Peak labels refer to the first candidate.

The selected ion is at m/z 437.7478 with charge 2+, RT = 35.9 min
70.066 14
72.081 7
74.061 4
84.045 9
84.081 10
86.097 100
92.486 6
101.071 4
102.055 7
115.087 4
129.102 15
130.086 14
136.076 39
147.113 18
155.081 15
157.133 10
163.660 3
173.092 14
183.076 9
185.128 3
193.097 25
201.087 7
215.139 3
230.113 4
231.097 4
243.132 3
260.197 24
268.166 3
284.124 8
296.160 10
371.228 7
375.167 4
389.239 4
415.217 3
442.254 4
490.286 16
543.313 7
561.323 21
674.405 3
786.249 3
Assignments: [(74.061, "Imm-T"), (84.045, "Imm-E-H2O"), (84.081, "Imm-K-NH3"), (86.097, "Imm-L/I"), (102.055, "a1"), (129.102, "y1-H2O"), (130.086, "y1-NH3"), (147.113, "y1"), (157.133, "internal AL-CO"), (173.092, "a2"), (183.076, "b2-H2O"), (185.128, "internal AL"), (201.087, "b2"), (215.139, "internal EL-CO"), (231.097, "internal TE"), (243.132, "internal EL"), (260.197, "y2"), (296.160, "b3-H2O"), (371.228, "y3-H2O"), (389.239, "y3"), (415.217, "internal LATE"), (490.286, "y4"), (543.313, "y5-H2O"), (561.323, "y5"), (674.405, "y6")]
Suggested sequence: EALATELK
Reliability: very high
Mods: none
Calculated monoisotopic mass: 873.4807 Da
Mass error: +0.3 ppm
Backbone bonds with an ion: 6 of 7
Protein's organism: Sparus aurata
Neutral mass: 873.481 Da
Order not shown by the fragments: E1-A2

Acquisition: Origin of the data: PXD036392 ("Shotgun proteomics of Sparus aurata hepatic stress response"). Organism(s): Sparus aurata. Conditions of this sample: material: liver; trial: overcrowding; time: 54 days. Digest: trypsin. Acquisition instrument: Q Exactive.